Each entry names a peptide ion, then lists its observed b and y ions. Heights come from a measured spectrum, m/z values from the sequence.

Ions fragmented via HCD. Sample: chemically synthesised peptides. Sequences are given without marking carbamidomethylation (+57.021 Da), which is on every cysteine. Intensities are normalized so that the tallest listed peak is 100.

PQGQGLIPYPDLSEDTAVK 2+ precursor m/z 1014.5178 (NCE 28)
147.11 (2) "y1"
246.18 (2) "y2"
283.14 (1) "b3"
411.20 (1) "b4"
418.27 (3) "y4"
468.22 (1) "b5"
489.24 (1) "y9^2+"
533.29 (1) "y5"
581.30 (19) "b6"
662.34 (2) "y6"
694.39 (34) "b7"
724.37 (2) "y13^2+"
749.37 (3) "y7"
862.45 (4) "y8"
954.50 (3) "b9"
1074.53 (15) "y10"
1237.59 (4) "y11"
1334.65 (100) "y12"
1447.73 (14) "y13"
1560.82 (2) "y14"
1617.84 (2) "y15"

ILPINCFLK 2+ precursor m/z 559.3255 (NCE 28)
147.11 (2) "y1"
227.18 (11) "b2"
260.20 (1) "y2"
446.24 (100) "y7^2+"
502.78 (4) "y8^2+"
567.30 (1) "y4"
681.34 (10) "y5"
794.42 (4) "y6"
891.48 (46) "y7"
1004.56 (1) "y8"

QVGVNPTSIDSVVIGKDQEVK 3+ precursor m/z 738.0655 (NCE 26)
147.11 (7) "y1"
228.13 (19) "b2"
246.18 (8) "y2"
285.16 (7) "b3"
384.22 (7) "b4"
402.22 (2) "y7^2+"
458.76 (2) "y8^2+"
498.27 (4) "b5"
503.28 (5) "y4"
508.29 (4) "y9^2+"
601.34 (3) "y11^2+"
618.31 (4) "y5"
658.86 (5) "y12^2+"
715.40 (3) "y13^2+"
746.40 (4) "y6"
758.91 (7) "y14^2+"
803.43 (21) "y7"
809.44 (8) "y15^2+"
857.96 (100) "y16^2+"
914.99 (57) "y17^2+"
916.51 (16) "y8"
964.52 (4) "y18^2+"
984.01 (6) "b19^2+"
993.03 (56) "y19^2+"
1015.58 (12) "y9"
1042.57 (4) "y20^2+"
1197.61 (3) "b12"
1201.68 (4) "y11"
1316.71 (4) "y12"

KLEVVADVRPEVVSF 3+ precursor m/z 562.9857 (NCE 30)
166.09 (99) "y1"
242.19 (8) "b2"
253.12 (100) "y2"
352.19 (2) "y3"
371.23 (7) "b3"
470.30 (10) "b4"
505.80 (4) "b9^2+"
569.37 (10) "b5"
618.85 (24) "b11^2+"
640.40 (2) "b6"
668.39 (93) "b12^2+"
717.92 (83) "b13^2+"
755.43 (21) "b7"
761.44 (34) "b14^2+"
854.50 (3) "b8"
1335.76 (4) "b12"

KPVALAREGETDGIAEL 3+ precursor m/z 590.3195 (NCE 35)
132.10 (41) "y1"
226.15 (8) "b2"
261.14 (5) "y2"
325.22 (6) "b3"
332.18 (3) "y3"
396.26 (6) "b4"
509.34 (4) "b5"
526.30 (4) "b10^2+"
576.82 (3) "b11^2+"
580.38 (1) "b6"
634.34 (14) "b12^2+"
662.85 (100) "b13^2+"
719.39 (44) "b14^2+"
736.48 (1) "b7"
754.91 (29) "b15^2+"
819.43 (6) "b16^2+"
1051.59 (2) "b10"
1267.66 (1) "b12"
1324.69 (10) "b13"

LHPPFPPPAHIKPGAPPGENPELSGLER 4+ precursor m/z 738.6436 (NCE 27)
175.12 (4) "y1"
251.15 (100) "b2"
304.16 (2) "y2"
345.19 (1) "b6^2+"
348.20 (5) "b3"
393.72 (2) "b7^2+"
417.25 (1) "y3"
442.24 (4) "b8^2+"
445.26 (1) "b4"
450.74 (65) "y8^2+"
474.27 (12) "y4"
477.76 (3) "b9^2+"
507.76 (9) "y9^2+"
546.29 (2) "b10^2+"
552.31 (3) "b16^3+"
561.30 (27) "y5"
572.29 (1) "y10^2+"
584.66 (1) "b17^3+"
592.32 (6) "b5"
602.83 (1) "b11^2+"
603.67 (1) "b18^3+"
646.68 (3) "b19^3+"
649.32 (2) "y12^2+"
666.68 (1) "y19^3+"
666.88 (1) "b12^2+"
674.38 (26) "y6"
684.70 (7) "b20^3+"
697.85 (21) "y13^2+"
717.05 (1) "b21^3+"
755.07 (1) "y22^3+"
760.06 (3) "b22^3+"
779.44 (5) "b15^2+"
787.42 (5) "y23^3+"
797.76 (1) "b23^3+"
803.43 (10) "y7"
810.40 (5) "y16^2+"
836.44 (2) "y24^3+"
868.79 (2) "y25^3+"
874.45 (3) "y17^2+"
883.47 (1) "b26^3+"
900.48 (45) "y8"
901.14 (42) "y26^3+"
905.00 (1) "b18^2+"
930.99 (1) "y18^2+"
954.52 (3) "b9"
969.52 (6) "b19^2+"
999.52 (1) "y19^2+"
1014.52 (10) "y9"
1026.54 (13) "b20^2+"
1132.10 (1) "y22^2+"
1180.62 (2) "y23^2+"
1200.59 (2) "y11"
1297.64 (3) "y12"
1394.69 (2) "y13"
1619.80 (1) "y16"

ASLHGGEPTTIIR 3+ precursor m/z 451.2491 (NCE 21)
159.08 (4) "b2"
175.12 (5) "y1"
201.15 (4) "y3^2+"
251.67 (13) "y4^2+"
288.20 (24) "y2"
326.66 (13) "b7^2+"
350.72 (74) "y6^2+"
375.18 (37) "b8^2+"
401.29 (41) "y3"
409.22 (8) "b4"
425.71 (31) "b9^2+"
466.24 (2) "b5"
476.23 (3) "b10^2+"
502.33 (100) "y4"
523.26 (4) "b6"
532.77 (1) "b11^2+"
540.79 (1) "y10^2+"
597.34 (3) "y11^2+"
603.38 (27) "y5"
640.85 (5) "y12^2+"
652.30 (77) "b7"
700.44 (14) "y6"
749.36 (1) "b8"
850.41 (7) "b9"
943.52 (1) "y9"
951.45 (3) "b10"

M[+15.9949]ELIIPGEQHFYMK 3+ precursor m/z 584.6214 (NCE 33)
147.11 (29) "y1"
277.09 (27) "b2"
278.15 (10) "y2"
363.18 (3) "y5^2+"
390.17 (29) "b3"
441.22 (11) "y3"
503.25 (8) "b4"
520.24 (4) "y8^2+"
568.76 (100) "y9^2+"
588.29 (8) "y4"
625.31 (19) "y10^2+"
713.39 (3) "b6"
725.34 (8) "y5"
738.39 (2) "y12^2+"
853.40 (4) "y6"
982.45 (2) "y7"
1039.47 (11) "y8"
1136.52 (38) "y9"
1249.60 (2) "y10"

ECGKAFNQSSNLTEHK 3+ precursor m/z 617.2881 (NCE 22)
147.11 (4) "y1"
284.17 (13) "y2"
290.08 (19) "b2"
414.71 (21) "y7^2+"
458.23 (6) "y8^2+"
468.21 (14) "b8^2+"
511.72 (6) "b9^2+"
514.26 (36) "y4"
522.26 (6) "y9^2+"
555.24 (4) "b10^2+"
579.28 (17) "y10^2+"
627.35 (16) "y5"
652.82 (6) "y11^2+"
668.80 (15) "b12^2+"
688.33 (20) "y12^2+"
741.39 (27) "y6"
780.89 (100) "y14^2+"
783.85 (4) "b14^2+"
828.42 (54) "y7"
852.38 (20) "b15^2+"
860.91 (5) "y15^2+"
915.45 (49) "y8"

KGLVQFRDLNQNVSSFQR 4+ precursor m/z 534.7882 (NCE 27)
175.12 (23) "y1"
186.12 (5) "b2"
303.18 (7) "y2"
450.25 (20) "y3"
504.95 (8) "b13^3+"
529.31 (26) "b9^2+"
537.28 (39) "y4"
586.33 (46) "b10^2+"
624.31 (100) "y5"
650.36 (59) "b11^2+"
707.38 (89) "b12^2+"
723.38 (20) "y6"
756.92 (11) "b13^2+"
837.42 (10) "y7"

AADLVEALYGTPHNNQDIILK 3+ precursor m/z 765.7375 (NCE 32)
143.08 (24) "b2"
147.11 (23) "y1"
258.11 (100) "b3"
260.20 (29) "y2"
371.19 (25) "b4"
373.28 (11) "y3"
486.36 (8) "y4"
547.80 (8) "y9^2+"
596.33 (38) "y10^2+"
670.34 (6) "b7"
756.89 (23) "y13^2+"
813.44 (12) "y14^2+"
848.95 (9) "y15^2+"
913.48 (18) "y16^2+"
957.54 (7) "y8"
963.01 (14) "y17^2+"
1094.60 (7) "y9"
1191.65 (37) "y10"
1349.72 (9) "y12"

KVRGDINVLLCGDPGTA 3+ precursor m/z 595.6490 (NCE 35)
191.10 (44) "y2"
228.17 (4) "b2"
248.12 (5) "y3"
278.66 (3) "b5^2+"
335.21 (2) "b6^2+"
345.18 (55) "y4"
384.27 (3) "b3"
392.23 (38) "b7^2+"
441.76 (100) "b8^2+"
498.30 (70) "b9^2+"
554.85 (29) "b10^2+"
556.32 (13) "b5"
634.86 (6) "b11^2+"
663.37 (10) "b12^2+"
669.40 (8) "b6"
720.89 (49) "b13^2+"
783.45 (28) "b7"
797.92 (5) "b15^2+"
882.52 (29) "b8"
995.60 (27) "b9"
1108.68 (12) "b10"